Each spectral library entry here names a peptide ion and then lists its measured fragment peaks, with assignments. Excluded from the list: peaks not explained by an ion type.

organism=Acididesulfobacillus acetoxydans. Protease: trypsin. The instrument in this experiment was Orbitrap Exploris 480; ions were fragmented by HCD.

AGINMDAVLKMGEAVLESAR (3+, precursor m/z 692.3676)
<peaks>
102.056 220 = immonium E
333.189 279 = y3
356.199 174 = b4
432.156 215 = int NMDA
575.321 510 = y5
652.361 256 = y12^2
674.389 249 = y6
745.425 276 = y7
860.449 343 = y16^2
917.471 413 = y17^2
917.967 634 = y17^2 isotope
931.491 763 = y9
1062.533 1000 = y10
1190.630 405 = y11
</peaks>
Match confidence: confident

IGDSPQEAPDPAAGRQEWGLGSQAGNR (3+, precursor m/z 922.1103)
<peaks>
101.072 20 = immonium Q
171.113 19 = b2
175.120 16 = y1
226.120 96 = int PQ
260.088 23 = int GDS
286.142 44 = b3
313.152 16 = int SPQ
345.177 18 = y7^2
355.163 100 = b4-H2O
373.173 67 = b4
426.200 96 = int PQEA
598.287 25 = b6
638.283 38 = int PQEAPD
689.338 25 = y7
727.328 33 = b7
758.375 59 = y14^2
780.358 44 = b8-H2O
793.892 32 = y15^2
859.445 23 = y9
868.932 16 = y17-H2O^2
869.428 50 = y17-NH3^2
877.944 1000 = y17^2
916.106 45 = precursor-H2O^3
935.465 27 = y18^2
975.469 22 = y19-NH3^2
983.983 762 = y19^2
1010.451 35 = b10
1019.502 323 = y20^2
1045.526 31 = y10
1075.012 20 = y21-H2O^2
1075.523 34 = y21-NH3^2
1084.034 181 = y21^2
1139.545 34 = y22-NH3^2
1148.062 74 = y22^2
1188.060 27 = y23-NH3^2
1196.582 216 = y23^2
1240.105 24 = y24^2
1302.617 19 = y12
1326.114 33 = y26^2
</peaks>
Match confidence: confident

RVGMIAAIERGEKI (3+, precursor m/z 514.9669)
<peaks>
102.056 243 = immonium E
120.082 369 = b2-NH3^2
132.103 301 = y1
444.242 794 = b4
508.971 143 = precursor-H2O^3
509.293 300 = precursor-NH3^3
529.330 262 = a5
557.325 659 = b5
628.357 743 = b6
642.354 341 = b12^2
699.407 554 = b7
706.395 826 = b13^2
706.903 1000 = b13^2 isotope
713.398 200 = y6-H2O
731.405 224 = y6
915.540 520 = y8
986.574 212 = y9
</peaks>
Match confidence: confident

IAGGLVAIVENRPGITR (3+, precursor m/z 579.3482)
<peaks>
102.055 323 = immonium E
157.134 259 = a2
175.120 331 = y1
185.129 228 = b2
186.089 68 = int AGG
259.143 68 = y2-NH3
276.169 176 = y2
299.174 83 = b4
407.237 71 = y7^2
521.295 52 = y9^2
543.327 60 = y5
613.358 326 = y11^2
662.891 324 = y12^2
747.944 109 = y14^2
776.456 1000 = y15^2
796.449 77 = y7-NH3
811.974 628 = y16^2
</peaks>
Match confidence: confident

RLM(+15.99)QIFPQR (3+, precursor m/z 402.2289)
<peaks>
101.072 124 = immonium Q
120.082 564 = immonium F
175.121 277 = y1
200.621 88 = y3^2
209.120 58 = b3^2
226.120 56 = int PQ
270.195 54 = b2
273.149 77 = b4^2
286.151 32 = y2-NH3
303.180 65 = y2
353.232 34 = b3-CH4SO
382.224 34 = y3-H2O
383.205 78 = y3-NH3
400.233 1000 = y3
417.229 260 = b3
517.298 117 = a4
530.277 42 = y4-NH3
545.289 566 = b4
547.301 495 = y4
594.378 59 = b5-CH4SO
630.383 162 = a5
658.376 290 = b5
660.386 54 = y5
</peaks>
Match confidence: confident